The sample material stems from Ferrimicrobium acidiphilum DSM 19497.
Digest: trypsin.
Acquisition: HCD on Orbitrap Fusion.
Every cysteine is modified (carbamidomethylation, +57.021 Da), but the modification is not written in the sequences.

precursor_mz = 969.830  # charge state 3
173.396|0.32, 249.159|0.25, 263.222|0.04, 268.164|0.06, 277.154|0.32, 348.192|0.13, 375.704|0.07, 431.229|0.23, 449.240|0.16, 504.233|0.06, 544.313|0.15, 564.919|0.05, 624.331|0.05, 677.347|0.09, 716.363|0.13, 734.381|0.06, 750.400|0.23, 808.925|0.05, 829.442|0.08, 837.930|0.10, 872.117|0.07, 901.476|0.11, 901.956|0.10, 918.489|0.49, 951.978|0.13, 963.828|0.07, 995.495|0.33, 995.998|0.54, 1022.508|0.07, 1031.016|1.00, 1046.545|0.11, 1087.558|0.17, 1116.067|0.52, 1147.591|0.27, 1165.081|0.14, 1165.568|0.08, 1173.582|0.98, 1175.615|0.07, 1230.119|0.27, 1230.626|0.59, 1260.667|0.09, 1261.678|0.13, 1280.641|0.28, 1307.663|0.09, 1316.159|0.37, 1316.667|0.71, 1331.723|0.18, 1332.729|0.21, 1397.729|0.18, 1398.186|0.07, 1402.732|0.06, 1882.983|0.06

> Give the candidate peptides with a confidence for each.
IYATIDGIASTADAFHITQPAPGGVGAHR (prob. 99%)

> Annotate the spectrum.
a2 249.159
b2 277.154
b3 348.192
y8++ 375.704
b4-H2O 431.229
b4 449.240
b5-H2O 544.313
b6 677.347
b7-H2O 716.363
y8 750.400
b8-H2O 829.442
b9 918.489
y19++ 951.978
p-H2O+++ 963.828
b19++ 995.495
b19++ M+1 995.998
y21-NH3++ 1022.508
y21++ 1031.016
y11 1046.545
y22++ 1087.558
y23++ 1116.067
y12 1147.591
y24-NH3++ 1165.081
y24++ 1173.582
y25++ 1230.119
y25++ M+1 1230.626
y13 1260.667
y13 M+1 1261.678
y26++ 1280.641
y27-NH3++ 1307.663
y27++ 1316.159
y27++ M+1 1316.667
y14 1397.729